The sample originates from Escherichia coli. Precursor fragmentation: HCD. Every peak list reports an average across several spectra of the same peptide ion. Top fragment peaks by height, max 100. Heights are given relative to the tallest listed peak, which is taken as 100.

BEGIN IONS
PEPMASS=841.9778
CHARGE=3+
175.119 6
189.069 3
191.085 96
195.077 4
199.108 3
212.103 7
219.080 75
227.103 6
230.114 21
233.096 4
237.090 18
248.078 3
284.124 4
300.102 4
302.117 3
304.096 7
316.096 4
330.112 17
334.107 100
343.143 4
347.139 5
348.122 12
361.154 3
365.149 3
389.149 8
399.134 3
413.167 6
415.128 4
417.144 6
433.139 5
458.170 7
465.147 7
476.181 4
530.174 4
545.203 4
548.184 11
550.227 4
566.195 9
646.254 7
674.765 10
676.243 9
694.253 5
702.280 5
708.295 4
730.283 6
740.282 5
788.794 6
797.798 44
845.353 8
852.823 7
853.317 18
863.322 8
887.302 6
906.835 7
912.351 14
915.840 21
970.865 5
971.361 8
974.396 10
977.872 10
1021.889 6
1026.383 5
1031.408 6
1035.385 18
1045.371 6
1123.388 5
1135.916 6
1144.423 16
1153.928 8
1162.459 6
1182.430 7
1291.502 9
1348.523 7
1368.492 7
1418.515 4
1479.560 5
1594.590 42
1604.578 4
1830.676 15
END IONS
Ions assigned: {"237.090": "y2", "1123.388": "y10", "1418.515": "y13", "1604.578": "y15", "1830.676": "y17", "915.840": "y17++", "219.080": "b2", "334.107": "b3", "465.147": "b4", "566.195": "b5", "694.253": "b6", "1144.423": "b21++", "906.835": "y17-H2O++", "970.865": "y18-H2O++", "971.361": "y18-NH3++", "1021.889": "y19-NH3++", "316.096": "b3-H2O", "548.184": "b5-H2O", "676.243": "b6-H2O", "1135.916": "b21-NH3++", "191.085": "a2", "189.069": "GM internal", "199.108": "PE-CO internal", "212.103": "TQ-H2O internal", "227.103": "PE internal", "230.114": "TQ internal", "233.096": "MT internal", "284.124": "PEG internal", "304.096": "GMD internal", "330.112": "DMT-H2O internal", "343.143": "MTQ-H2O internal", "348.122": "DMT internal", "361.154": "MTQ internal", "413.167": "PEGE internal", "433.139": "EGMD internal", "476.181": "DMTQ internal", "550.227": "PEGEH internal"}
Proposed sequence: SMDMTQPEGEHSAHEGMEGMDMS (highly likely, 90%)
Mods: none; Molecular formula: C97H150N28O41S5; Calculated monoisotopic mass: 2522.9117 Da; Matched intensity: 60%; Residues whose order the peaks leave open: S1-M2, P7-E8, G9-E10, H11-A13, H14-D21, M22-S23